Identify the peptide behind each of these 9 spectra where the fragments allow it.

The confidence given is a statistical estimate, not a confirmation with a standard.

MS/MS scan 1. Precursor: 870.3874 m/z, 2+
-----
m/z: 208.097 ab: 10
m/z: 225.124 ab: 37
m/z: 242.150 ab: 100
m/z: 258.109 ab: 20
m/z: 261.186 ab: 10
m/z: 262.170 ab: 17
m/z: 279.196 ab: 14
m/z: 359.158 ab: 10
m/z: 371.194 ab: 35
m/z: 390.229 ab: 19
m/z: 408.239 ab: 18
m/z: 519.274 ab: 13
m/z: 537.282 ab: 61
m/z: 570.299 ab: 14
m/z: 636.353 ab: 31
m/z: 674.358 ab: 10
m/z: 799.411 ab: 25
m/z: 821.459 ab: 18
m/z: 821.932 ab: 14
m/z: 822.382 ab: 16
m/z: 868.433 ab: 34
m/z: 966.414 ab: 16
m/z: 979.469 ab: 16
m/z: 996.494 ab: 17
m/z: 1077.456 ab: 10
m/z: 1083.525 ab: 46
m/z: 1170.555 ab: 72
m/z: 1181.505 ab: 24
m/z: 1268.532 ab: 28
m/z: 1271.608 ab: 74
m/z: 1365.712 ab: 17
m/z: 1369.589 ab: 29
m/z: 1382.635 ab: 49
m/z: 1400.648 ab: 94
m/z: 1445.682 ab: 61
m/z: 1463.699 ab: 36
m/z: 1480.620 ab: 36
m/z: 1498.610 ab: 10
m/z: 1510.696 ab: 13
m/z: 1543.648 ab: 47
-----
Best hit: LQETSSQS[Phospho]YVEEQK[Label:2H(4)]
P(correct): 0.99
Mods: phosphorylation on S8 and a SILAC label on K14
Formula: C69H107[2H]4N18O32P
Intensity explained: 74%
Interpreted peaks: 225.124 is b2-NH3 | 242.150 is b2 | 258.109 is internal QE | 261.186 is y2-H2O | 262.170 is y2-NH3 | 279.196 is y2 | 359.158 is internal QET | 371.194 is b3 | 390.229 is y3-H2O | 408.239 is y3 | 519.274 is y4-H2O | 537.282 is y4 | 636.353 is y5 | 799.411 is y6 | 868.433 is y7-H3PO4 | 966.414 is y7 | 996.494 is y8-H3PO4 | 1077.456 is y8-NH3 | 1083.525 is y9-H3PO4 | 1170.555 is y10-H3PO4 | 1181.505 is y9 | 1268.532 is y10 | 1271.608 is y11-H3PO4 | 1369.589 is y11 | 1400.648 is y12-H3PO4 | 1480.620 is y12-H2O | 1498.610 is y12

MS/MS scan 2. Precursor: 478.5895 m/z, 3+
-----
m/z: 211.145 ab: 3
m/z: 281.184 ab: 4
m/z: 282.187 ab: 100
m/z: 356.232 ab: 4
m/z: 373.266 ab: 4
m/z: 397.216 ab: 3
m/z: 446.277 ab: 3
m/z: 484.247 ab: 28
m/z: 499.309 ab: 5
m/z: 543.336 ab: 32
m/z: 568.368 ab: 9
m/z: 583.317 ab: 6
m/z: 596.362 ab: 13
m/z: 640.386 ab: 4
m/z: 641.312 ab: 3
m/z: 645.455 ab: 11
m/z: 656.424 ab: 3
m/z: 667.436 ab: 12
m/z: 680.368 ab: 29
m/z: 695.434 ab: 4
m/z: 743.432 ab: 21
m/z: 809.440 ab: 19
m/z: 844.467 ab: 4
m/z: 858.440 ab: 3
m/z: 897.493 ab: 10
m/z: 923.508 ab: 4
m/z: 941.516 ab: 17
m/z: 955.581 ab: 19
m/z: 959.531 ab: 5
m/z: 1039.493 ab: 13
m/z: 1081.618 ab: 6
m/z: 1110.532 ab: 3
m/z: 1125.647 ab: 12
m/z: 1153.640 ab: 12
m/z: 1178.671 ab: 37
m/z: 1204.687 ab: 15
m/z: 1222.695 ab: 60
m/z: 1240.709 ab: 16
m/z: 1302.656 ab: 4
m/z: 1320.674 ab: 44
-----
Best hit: IPLR[Label:13C(6)]TS[Phospho]PVSDTR[Label:13C(6)]
P(correct): 0.85
Could also be: IPLR[Label:13C(6)]T[Phospho]SPVSDTR[Label:13C(6)], 0.10
The doubt is over which residue is modified.
Mods: a heavy SILAC label on R4, phosphorylation on S6 and a heavy SILAC label on R12
Formula: C45[13C]12H101N18O22P
Intensity explained: 50%
Interpreted peaks (best match): 211.145 is b2 | 282.187 is y2 | 373.266 is internal PLR[Label:13C(6)] | 397.216 is y3 | 484.247 is y4 | 583.317 is y5 | 641.312 is internal PLR[Label:13C(6)]TS[Phospho] | 656.424 is b6-H3PO4 | 680.368 is y6 | 1110.532 is y9 | 1125.647 is y10-H3PO4 | 1222.695 is y11-H3PO4 | 1302.656 is y11-H2O | 1320.674 is y11

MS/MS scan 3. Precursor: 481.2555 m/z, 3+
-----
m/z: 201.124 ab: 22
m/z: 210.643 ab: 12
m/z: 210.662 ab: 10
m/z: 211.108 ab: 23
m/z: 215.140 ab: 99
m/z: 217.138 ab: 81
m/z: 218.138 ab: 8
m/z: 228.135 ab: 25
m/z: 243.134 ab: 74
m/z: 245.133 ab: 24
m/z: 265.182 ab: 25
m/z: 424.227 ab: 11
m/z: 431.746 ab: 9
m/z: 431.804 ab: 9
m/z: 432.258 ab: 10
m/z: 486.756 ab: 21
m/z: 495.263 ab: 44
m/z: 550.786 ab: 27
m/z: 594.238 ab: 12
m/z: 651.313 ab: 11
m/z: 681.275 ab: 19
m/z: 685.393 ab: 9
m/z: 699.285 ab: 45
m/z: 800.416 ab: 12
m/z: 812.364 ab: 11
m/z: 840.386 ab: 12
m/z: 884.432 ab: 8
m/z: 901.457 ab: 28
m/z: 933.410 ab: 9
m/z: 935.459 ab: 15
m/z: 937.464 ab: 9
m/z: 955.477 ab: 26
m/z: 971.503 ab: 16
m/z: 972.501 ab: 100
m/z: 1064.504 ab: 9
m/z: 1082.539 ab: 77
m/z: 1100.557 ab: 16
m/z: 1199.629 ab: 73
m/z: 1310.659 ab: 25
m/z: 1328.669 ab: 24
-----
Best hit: LEVQATDR[Label:13C(6)]EENK[Label:2H(4)]
P(correct): 0.99
Mods: a heavy SILAC label on R8 and a SILAC label on K12
Formula: C52[13C]6H94[2H]4N18O24
Intensity explained: 61%
Interpreted peaks: 215.140 is a2 | 228.135 is internal VQ | 243.134 is b2 | 265.182 is y2 | 486.756 is y8++ | 550.786 is y9++ | 685.393 is y5 | 800.416 is y6 | 884.432 is y7-NH3 | 901.457 is y7 | 955.477 is y8-NH3 | 972.501 is y8 | 1082.539 is y9-H2O | 1100.557 is y9 | 1199.629 is y10 | 1310.659 is y11-H2O | 1328.669 is y11

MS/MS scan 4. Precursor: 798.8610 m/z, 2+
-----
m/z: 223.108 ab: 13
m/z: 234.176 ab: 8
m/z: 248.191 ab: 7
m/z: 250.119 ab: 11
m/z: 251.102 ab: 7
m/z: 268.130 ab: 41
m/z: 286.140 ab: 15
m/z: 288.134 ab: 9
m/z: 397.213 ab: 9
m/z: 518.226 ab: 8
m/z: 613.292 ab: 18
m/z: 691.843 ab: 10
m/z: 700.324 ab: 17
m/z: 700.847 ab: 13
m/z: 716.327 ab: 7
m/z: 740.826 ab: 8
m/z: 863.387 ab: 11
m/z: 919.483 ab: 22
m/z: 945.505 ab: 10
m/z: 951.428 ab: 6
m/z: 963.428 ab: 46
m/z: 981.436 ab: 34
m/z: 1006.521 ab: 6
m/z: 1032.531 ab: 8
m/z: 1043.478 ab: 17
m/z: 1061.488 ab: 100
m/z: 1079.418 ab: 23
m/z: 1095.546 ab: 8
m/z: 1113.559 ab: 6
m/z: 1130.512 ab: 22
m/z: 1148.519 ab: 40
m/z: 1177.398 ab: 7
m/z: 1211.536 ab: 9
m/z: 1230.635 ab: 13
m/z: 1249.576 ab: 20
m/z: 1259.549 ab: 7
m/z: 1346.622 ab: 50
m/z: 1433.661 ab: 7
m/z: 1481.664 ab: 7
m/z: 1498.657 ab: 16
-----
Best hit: YSPTSPTYSPTS[Phospho]PK[Label:2H(4)]
P(correct): 0.85
Could also be: YSPTSPTYSPT[Phospho]SPK[Label:2H(4)], 0.10
The doubt is over which residue is modified.
Mods: phosphorylation on S12 and a SILAC label on K14
Formula: C68H98[2H]4N15O27P
Intensity explained: 58%
Interpreted peaks (best match): 223.108 is a2 | 248.191 is y2 | 251.102 is b2 | 268.130 is internal SPT-H2O | 286.140 is internal SPT | 518.226 is b5-H2O | 613.292 is y5 | 700.324 is y6 | 716.327 is b7-H2O | 863.387 is y7 | 1043.478 is y9-H2O | 1061.488 is y9 | 1130.512 is y10-H2O | 1148.519 is y10 | 1249.576 is y11 | 1346.622 is y12 | 1433.661 is y13

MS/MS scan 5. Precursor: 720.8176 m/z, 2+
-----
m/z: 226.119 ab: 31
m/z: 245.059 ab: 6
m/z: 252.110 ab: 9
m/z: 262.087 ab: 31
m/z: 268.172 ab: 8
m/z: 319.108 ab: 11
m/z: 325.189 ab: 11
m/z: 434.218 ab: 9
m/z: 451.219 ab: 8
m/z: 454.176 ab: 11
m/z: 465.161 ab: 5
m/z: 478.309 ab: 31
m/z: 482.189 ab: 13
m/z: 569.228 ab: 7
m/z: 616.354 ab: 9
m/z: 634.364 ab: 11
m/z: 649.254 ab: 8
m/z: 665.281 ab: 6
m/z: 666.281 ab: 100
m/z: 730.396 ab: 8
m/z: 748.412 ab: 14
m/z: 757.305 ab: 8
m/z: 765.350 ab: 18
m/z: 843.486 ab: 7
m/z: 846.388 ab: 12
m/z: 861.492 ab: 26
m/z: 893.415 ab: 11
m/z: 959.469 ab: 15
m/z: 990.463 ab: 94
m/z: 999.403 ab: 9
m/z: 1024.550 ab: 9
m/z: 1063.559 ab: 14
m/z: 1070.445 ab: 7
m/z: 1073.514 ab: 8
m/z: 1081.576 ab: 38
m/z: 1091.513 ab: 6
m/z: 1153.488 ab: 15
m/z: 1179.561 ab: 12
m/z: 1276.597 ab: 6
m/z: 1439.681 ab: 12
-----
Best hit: NM[Oxidation]GYLNSS[Phospho]PLSR[Label:13C(6)]
P(correct): 0.85
Could also be: NM[Oxidation]GYLNS[Phospho]SPLSR[Label:13C(6)], 0.15
The doubt is over which residue is modified.
Mods: oxidation on M2, phosphorylation on S8 and a heavy SILAC label on R12
Formula: C50[13C]6H92N17O23PS
Intensity explained: 33%
Interpreted peaks (best match): 245.059 is b2-NH3 | 262.087 is b2 | 268.172 is y2 | 319.108 is b3 | 478.309 is y4 | 634.364 is y6-H3PO4 | 748.412 is y7-H3PO4 | 846.388 is y7 | 861.492 is y8-H3PO4 | 959.469 is y8 | 1024.550 is y9-H3PO4 | 1081.576 is y10-H3PO4 | 1179.561 is y10

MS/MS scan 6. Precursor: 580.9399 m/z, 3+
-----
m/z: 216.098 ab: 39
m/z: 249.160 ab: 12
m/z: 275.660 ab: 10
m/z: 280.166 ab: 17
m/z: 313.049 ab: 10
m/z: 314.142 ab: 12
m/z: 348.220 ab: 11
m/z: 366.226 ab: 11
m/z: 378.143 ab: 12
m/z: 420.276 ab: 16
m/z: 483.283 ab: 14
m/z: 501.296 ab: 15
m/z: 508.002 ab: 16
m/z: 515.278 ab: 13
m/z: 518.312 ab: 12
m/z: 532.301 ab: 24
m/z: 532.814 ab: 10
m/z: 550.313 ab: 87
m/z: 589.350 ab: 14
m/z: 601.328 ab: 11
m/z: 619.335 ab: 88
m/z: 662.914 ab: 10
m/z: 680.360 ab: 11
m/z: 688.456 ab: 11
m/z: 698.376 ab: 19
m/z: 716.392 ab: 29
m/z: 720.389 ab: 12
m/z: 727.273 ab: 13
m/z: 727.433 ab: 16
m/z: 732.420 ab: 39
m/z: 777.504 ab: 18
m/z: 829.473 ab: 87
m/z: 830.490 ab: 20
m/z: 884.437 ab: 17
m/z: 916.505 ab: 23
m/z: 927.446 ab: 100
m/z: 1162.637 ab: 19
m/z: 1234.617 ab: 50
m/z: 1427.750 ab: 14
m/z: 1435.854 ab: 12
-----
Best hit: SQK[Label:2H(4)]T[Phospho]PTSPLS[Phospho]PSSQK[Label:2H(4)]
P(correct): 0.85
Could also be: SQK[Label:2H(4)]TPTS[Phospho]PLS[Phospho]PSSQK[Label:2H(4)], 0.05; SQK[Label:2H(4)]TPT[Phospho]SPLS[Phospho]PSSQK[Label:2H(4)], 0.05
The doubt is over which residue is modified.
Mods: a SILAC label on K3, phosphorylation on T4, phosphorylation on S10 and a SILAC label on K15
Formula: C66H107[2H]8N19O31P2
Intensity explained: 60%
Interpreted peaks (best match): 216.098 is b2 | 275.660 is y5++ | 314.142 is internal K[Label:2H(4)]T[Phospho] | 348.220 is b3 | 366.226 is y3 | 378.143 is internal PLS[Phospho] | 532.301 is y5-H2O | 550.313 is y5 | 619.335 is y6-H3PO4 | 716.392 is b7-H3PO4 | 732.420 is y7-H3PO4 | 829.473 is y8-H3PO4 | 916.505 is y9-H3PO4 | 927.446 is y8 | 1427.750 is y13-H3PO4

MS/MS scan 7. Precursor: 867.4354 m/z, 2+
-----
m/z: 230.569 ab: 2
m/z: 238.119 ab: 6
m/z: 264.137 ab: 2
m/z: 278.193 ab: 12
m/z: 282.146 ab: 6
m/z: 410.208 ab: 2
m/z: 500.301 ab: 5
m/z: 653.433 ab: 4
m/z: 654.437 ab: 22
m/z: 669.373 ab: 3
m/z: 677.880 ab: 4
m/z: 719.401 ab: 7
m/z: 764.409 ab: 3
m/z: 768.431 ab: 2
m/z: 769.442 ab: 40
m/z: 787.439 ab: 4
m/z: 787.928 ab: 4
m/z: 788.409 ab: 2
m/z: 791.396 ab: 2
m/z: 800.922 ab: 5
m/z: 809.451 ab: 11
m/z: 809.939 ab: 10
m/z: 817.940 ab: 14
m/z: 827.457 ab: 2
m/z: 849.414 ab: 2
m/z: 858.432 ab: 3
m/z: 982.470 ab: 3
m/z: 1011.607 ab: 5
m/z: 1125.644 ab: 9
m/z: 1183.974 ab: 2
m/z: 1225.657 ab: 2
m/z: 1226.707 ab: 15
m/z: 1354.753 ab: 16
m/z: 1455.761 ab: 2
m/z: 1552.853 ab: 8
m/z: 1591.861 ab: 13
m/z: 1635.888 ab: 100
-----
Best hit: T[Phospho]PTQTNGSNVPFK[Label:2H(4)]PR[Label:13C(6)]
P(correct): 0.90
Could also be: TPT[Phospho]QTNGSNVPFK[Label:2H(4)]PR[Label:13C(6)], 0.10
The doubt is over which residue is modified.
Mods: phosphorylation on T1, a SILAC label on K13 and a heavy SILAC label on R15
Formula: C65[13C]6H111[2H]4N22O26P
Intensity explained: 28%
Interpreted peaks (best match): 278.193 is y2 | 282.146 is b3-H3PO4 | 410.208 is b4-H3PO4 | 654.437 is y5 | 669.373 is y12-NH3++ | 677.880 is y12++ | 719.401 is y13-H2O++ | 858.432 is parent-H2O++ | 982.470 is b10-H3PO4 | 1011.607 is y9 | 1125.644 is y10 | 1354.753 is y12 | 1455.761 is b14-H3PO4 | 1552.853 is y14

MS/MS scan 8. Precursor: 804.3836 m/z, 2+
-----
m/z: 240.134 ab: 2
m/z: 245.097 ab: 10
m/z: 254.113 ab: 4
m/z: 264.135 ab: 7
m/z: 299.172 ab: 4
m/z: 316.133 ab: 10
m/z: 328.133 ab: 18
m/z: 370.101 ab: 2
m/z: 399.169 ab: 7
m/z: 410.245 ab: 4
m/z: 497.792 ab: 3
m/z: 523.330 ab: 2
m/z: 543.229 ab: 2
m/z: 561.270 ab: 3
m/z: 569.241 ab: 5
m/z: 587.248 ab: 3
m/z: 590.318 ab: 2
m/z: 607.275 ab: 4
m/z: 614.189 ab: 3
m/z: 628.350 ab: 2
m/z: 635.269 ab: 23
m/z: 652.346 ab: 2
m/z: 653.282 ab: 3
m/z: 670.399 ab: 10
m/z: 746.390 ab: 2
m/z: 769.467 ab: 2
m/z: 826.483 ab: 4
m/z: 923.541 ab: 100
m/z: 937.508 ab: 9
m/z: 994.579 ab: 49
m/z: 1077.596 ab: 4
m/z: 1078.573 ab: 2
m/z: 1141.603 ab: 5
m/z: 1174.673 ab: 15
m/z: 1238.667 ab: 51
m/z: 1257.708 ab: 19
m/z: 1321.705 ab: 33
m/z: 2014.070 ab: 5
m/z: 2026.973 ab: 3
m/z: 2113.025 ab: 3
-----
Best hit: STT[Phospho]PM[Oxidation]APGVFLTQR[Label:13C(6)]
P(correct): 0.75
Could also be: S[Phospho]TTPM[Oxidation]APGVFLTQR[Label:13C(6)], 0.15; ST[Phospho]TPM[Oxidation]APGVFLTQR[Label:13C(6)], 0.05
The doubt is over which residue is modified.
Interpreted peaks (best match): 245.097 is internal PM[Oxidation] | 316.133 is internal PM[Oxidation]A | 370.101 is b3 | 410.245 is y3 | 497.792 is y9++ | 523.330 is y4 | 587.248 is b6-H3PO4 | 614.189 is b5 | 670.399 is y5 | 769.467 is y6 | 826.483 is y7 | 923.541 is y8 | 994.579 is y9 | 1141.603 is y10 | 1174.673 is y11-CH4SO | 1238.667 is y11 | 1321.705 is y12-H3PO4

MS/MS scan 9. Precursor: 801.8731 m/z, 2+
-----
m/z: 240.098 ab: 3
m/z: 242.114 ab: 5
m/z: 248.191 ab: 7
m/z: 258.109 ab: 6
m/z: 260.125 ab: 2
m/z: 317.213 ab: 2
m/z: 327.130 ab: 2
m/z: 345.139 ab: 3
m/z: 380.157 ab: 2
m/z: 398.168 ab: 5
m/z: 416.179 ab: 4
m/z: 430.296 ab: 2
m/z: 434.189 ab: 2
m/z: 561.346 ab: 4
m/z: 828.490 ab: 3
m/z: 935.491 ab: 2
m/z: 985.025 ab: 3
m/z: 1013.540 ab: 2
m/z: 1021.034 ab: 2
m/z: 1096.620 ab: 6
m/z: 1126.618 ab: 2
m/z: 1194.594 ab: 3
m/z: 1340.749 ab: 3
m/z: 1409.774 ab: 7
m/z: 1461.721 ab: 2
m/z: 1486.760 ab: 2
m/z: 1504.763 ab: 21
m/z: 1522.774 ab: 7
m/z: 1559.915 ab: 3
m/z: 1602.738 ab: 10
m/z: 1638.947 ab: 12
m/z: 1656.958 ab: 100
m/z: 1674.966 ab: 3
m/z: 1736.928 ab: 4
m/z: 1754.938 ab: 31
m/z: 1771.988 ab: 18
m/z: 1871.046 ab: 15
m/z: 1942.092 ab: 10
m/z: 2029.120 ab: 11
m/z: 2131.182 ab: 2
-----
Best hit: AR[Label:13C(6)]S[Phospho]GTFDLLEMDR[Label:13C(6)]
P(correct): 0.30
Could also be: AR[Label:13C(6)]SGT[Phospho]FDLLEMDR[Label:13C(6)], 0.20
The doubt is over which residue is modified.
Interpreted peaks (best match): 345.139 is b6-NH3++ | 1602.738 is parent

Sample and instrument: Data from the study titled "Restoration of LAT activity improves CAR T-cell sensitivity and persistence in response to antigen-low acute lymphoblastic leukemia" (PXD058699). Species: Homo sapiens. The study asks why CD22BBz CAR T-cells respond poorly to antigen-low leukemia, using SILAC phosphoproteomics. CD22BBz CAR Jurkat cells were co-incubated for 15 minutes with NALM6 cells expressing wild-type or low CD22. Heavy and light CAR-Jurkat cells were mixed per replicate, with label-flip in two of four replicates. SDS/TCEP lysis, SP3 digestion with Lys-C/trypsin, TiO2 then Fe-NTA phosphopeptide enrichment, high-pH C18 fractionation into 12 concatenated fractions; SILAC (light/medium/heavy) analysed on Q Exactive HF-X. Proteolysis: trypsin. The instrument used was Q Exactive HF-X. The software merged each recognised isotope cluster into one peak at charge 1.